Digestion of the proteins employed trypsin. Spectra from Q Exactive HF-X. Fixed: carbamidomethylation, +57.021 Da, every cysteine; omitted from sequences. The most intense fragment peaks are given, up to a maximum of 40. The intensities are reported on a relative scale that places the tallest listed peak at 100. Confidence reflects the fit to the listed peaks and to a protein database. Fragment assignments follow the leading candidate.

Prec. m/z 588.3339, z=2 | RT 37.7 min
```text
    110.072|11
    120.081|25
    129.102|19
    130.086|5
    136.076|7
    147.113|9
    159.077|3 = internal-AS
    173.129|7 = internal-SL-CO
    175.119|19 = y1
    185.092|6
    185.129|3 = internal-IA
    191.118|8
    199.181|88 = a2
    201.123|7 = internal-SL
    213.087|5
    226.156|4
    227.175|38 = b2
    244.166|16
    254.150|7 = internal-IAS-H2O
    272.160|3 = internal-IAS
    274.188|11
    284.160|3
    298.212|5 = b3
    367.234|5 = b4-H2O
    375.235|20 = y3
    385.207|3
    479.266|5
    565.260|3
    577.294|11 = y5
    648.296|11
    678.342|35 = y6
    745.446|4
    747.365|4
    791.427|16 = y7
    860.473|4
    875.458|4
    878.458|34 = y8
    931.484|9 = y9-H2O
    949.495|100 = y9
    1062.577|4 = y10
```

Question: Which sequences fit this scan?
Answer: LIASLTSDSLR, 99%

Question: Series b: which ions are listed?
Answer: b2 and b3.

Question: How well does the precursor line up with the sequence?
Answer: Computed m/z 588.3352, giving -2.1 ppm error.

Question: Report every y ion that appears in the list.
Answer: y1, y3, y5, y6, y7, y8, y9 and y10.

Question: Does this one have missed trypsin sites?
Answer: No site was missed.